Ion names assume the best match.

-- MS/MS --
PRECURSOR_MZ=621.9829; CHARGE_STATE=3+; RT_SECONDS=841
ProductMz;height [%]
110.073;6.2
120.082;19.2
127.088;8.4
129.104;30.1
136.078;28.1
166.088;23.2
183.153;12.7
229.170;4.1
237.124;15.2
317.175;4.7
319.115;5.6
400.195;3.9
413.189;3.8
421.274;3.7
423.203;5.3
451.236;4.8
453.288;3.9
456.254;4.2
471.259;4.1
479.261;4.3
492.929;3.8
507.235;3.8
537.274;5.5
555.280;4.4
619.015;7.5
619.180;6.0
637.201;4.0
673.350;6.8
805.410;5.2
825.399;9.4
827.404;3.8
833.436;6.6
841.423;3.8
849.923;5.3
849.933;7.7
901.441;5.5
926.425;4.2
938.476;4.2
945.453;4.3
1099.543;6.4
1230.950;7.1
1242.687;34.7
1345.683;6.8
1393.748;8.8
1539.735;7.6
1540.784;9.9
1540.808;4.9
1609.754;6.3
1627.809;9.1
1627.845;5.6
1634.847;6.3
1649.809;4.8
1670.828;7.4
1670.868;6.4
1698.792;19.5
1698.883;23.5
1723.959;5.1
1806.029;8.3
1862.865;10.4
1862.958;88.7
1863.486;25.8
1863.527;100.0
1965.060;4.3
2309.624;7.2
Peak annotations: 166.088 = y1 +F | 237.124 = y2 +A | 926.425 = y8 | 827.404 = y14^2+ | 453.288 = b4 | 825.399 = b7 +QDE | 938.476 = b8 +I | 1393.748 = b12 | 1540.784 = b13 +M[Oxidation] | 1627.809 = b14 +S | 1698.883 = b15 +A | 849.923 = b15^2+ | 1609.754 = b14-H2O | 805.410 = b14-H2O^2+ | 1634.847 = b15-CH4SO | 841.423 = b15-NH3^2+ | 183.153 = a2 | 1670.868 = a15 | 456.254 = int. NKNV | 120.082 = immonium F
Match: PLKNQDEINKNVM[Oxidation]SAF
Conf.: high, 99%
Runners-up: none close
Elemental formula: C80H130N22O27S | Intensity explained: 26% | Source protein: Protein TFG (TFG, Q92734) | Residues: 170-185 | Taxon: Homo sapiens | Observed mass: 1862.927 Da | Residues the ladder does not order: P1-L2, K3-N4, Q5-E7, N9-V12

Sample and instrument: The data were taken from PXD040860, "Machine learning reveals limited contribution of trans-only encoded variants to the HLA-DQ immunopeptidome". Sample origin: Homo sapiens. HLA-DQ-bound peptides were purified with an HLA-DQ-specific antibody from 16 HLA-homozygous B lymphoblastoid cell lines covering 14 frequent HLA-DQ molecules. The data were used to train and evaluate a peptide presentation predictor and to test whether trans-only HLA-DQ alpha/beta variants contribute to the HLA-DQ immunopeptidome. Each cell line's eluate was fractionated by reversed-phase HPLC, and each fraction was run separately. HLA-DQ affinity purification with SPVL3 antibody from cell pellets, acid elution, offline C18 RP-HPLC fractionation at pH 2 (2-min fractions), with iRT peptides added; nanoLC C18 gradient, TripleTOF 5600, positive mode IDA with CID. Data were acquired on peptides that had not been treated with a protease. The experiment used TripleTOF 5600 as its mass spectrometer.